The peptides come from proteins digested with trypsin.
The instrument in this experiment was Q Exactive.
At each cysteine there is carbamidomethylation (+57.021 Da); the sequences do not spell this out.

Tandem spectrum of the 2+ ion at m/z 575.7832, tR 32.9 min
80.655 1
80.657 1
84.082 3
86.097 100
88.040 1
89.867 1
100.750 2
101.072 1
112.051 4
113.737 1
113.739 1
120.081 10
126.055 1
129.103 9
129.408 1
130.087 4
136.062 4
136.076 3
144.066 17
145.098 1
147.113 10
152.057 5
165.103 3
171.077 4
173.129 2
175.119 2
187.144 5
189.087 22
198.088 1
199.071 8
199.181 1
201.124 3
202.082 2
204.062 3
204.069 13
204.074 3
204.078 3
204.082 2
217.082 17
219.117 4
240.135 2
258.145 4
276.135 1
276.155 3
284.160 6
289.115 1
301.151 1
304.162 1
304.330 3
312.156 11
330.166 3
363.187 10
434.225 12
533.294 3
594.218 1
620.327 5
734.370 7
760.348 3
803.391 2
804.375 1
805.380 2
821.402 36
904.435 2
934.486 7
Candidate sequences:
1) DTISNSVASEK (0.99)
PTMs: none
Calculated mass: 1149.5513 Da
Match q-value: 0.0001
Observed mass: 1149.552 Da
Residues whose order the peaks leave open: D1-T2
Fragment annotation:
  86.097 Imm-L/I
  821.402 y8
  189.087 a2
  217.082 b2
  434.225 y4
  312.156 b3-H2O
  363.187 y3
  147.113 y1
  129.103 y1-H2O
  199.071 b2-H2O
  934.486 y9
  734.370 y7
  620.327 y6
  130.087 y1-NH3
  258.145 y2-H2O
  84.082 Imm-K-NH3
  201.124 int(IS)
  276.155 y2
  533.294 y5
  330.166 b3
  202.082 int(SN)
  803.391 y8-H2O
  173.129 int(IS-CO)
  289.115 int(SNS)
  88.040 a1
  804.375 y8-NH3
  301.151 int(NSV)